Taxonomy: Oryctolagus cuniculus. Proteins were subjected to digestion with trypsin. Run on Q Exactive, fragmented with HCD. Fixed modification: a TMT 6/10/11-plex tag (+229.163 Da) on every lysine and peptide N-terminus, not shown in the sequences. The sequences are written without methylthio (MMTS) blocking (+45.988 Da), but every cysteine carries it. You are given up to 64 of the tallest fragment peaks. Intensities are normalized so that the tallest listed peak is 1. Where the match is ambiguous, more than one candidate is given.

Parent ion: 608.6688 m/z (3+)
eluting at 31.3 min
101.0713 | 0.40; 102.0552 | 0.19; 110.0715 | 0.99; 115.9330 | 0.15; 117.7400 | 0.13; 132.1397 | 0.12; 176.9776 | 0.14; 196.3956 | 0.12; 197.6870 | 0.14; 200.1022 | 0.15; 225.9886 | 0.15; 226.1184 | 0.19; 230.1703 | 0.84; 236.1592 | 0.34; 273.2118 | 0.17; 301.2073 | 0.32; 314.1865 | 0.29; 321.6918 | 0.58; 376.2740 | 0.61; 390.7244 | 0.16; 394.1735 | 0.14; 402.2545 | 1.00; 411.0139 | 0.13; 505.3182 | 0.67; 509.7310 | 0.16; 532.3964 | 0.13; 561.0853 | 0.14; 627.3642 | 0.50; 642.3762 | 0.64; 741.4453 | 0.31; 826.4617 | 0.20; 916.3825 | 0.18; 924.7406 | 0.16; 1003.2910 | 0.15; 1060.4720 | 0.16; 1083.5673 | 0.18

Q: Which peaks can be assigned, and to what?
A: {"imm Q": 101.0713, "imm E": 102.0552, "imm H": 110.0715, "int(QA)": 200.1022, "int(PQ)": 226.1184, "cleaved tag": 230.1703, "a1": 273.2118, "b1": 301.2073, "y3++": 321.6918, "y1": 376.2740, "b2": 402.2545, "y2": 505.3182, "b4": 627.3642, "y3": 642.3762, "y4": 741.4453, "b6": 826.4617, "b8": 1083.5673}

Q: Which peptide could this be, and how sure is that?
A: {"ATPQQAQEVHEK": "fairly confident"}

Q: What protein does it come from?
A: Triosephosphate isomerase (TPI1, P00939), residues 177 to 188.

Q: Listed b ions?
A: b1, b2, b4, b6 and b8.

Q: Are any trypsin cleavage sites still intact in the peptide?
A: The peptide contains none.

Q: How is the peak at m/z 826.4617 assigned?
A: Peak at m/z 826.4617, assigned b6: the first 6 residues (ATPQQA), charge 1+.